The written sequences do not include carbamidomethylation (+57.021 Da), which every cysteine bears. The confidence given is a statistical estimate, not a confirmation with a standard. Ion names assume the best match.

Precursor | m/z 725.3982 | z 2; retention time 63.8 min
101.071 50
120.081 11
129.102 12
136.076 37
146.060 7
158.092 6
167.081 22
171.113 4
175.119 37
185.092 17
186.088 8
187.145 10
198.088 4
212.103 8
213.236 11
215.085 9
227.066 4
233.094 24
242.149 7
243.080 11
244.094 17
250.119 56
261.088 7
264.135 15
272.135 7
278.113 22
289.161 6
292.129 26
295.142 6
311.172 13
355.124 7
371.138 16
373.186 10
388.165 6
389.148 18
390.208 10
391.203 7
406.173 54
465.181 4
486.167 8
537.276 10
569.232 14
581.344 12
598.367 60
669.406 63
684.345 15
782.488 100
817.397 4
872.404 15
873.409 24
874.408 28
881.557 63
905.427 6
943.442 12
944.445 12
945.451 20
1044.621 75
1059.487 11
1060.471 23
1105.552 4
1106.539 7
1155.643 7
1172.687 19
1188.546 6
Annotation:
  175.119 y1 +R
  598.367 y5
  669.406 y6 +A
  782.488 y7 +L
  881.557 y8 +V
  1044.621 y9 +Y
  1172.687 y10 +Q
  278.113 b2 +NY
  406.173 b3 +Q
  569.232 b4 +Y
  158.092 y1-NH3
  581.344 y5-NH3
  1155.643 y10-NH3
  261.088 b2-NH3
  388.165 b3-H2O
  389.148 b3-NH3
  250.119 a2
  212.103 internal PN
  264.135 internal YQ-CO
  292.129 internal YQ
  311.172 internal PNV
  101.071 imm. Q
  136.076 imm. Y
Putative peptide: NYQYVLAPNVIR (prob. 99%)
Calculated monoisotopic mass: 1448.7776 Da
Error: +2.9 ppm
Bond coverage: 7 of 11
Observed mass: 1448.782 Da
Specificity: one end was not made by the enzyme
Residues whose order the peaks leave open: N1-Y2, P8-I11

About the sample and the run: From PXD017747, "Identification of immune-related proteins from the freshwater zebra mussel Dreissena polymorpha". Sampled organism(s): Dreissena polymorpha. The digesting enzyme was trypsin. The instrument in this experiment was Q Exactive HF.